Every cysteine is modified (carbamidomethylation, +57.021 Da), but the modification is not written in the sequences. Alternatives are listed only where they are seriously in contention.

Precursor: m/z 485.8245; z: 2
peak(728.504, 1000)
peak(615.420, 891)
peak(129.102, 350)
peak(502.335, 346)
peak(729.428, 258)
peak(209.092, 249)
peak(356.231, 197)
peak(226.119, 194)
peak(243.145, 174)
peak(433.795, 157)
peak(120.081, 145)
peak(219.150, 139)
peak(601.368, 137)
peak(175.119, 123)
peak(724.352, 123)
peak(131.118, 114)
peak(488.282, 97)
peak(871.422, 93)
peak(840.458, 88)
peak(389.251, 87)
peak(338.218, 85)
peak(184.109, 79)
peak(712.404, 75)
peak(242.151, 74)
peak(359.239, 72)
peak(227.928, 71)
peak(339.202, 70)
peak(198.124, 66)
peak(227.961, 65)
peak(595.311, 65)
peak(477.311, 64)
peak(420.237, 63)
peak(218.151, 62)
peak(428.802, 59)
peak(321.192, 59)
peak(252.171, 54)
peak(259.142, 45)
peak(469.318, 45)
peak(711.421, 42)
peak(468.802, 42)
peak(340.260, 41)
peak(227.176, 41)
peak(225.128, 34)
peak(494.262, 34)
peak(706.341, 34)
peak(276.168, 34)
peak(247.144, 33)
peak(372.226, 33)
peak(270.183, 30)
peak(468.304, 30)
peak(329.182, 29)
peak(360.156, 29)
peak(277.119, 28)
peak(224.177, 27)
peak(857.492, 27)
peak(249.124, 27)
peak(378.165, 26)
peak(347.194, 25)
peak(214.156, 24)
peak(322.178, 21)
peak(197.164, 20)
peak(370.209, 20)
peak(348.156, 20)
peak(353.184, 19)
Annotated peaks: 175.119 y1 | 276.168 y2 | 389.251 y3 | 502.335 y4 | 615.420 y5 | 728.504 y6 | 428.802 y7 2+ | 243.145 b2 | 356.231 b3 | 469.318 b4 | 259.142 y2-NH3 | 372.226 y3-NH3 | 226.119 b2-NH3 | 338.218 b3-H2O | 339.202 b3-NH3 | 477.311 parent-NH3 2+ | 227.176 internal LI | 340.260 internal LIL
Best candidate: NKLILITR
Probability correct: 99%
Competing matches: none found
Modified residues: none; Calculated monoisotopic mass: 969.6335 Da; Intensity explained: 51%; Backbone bonds with an ion: 7 of 7
Probable second peptide in the scan: VFETFEAK [z=2] - 218.151 y2 | 247.144 b2 | 347.194 y3 | 494.262 y4 | 595.311 y5 | 724.352 y6 | 871.422 y7

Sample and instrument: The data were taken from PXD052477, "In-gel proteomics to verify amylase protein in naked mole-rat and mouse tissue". Species in the dataset: Mus musculus and Heterocephalus glaber. Recorded for this sample: extract: in-gel tryptic digest. Proteolysis: trypsin. Instrument and fragmentation method: Orbitrap Exploris 480, HCD.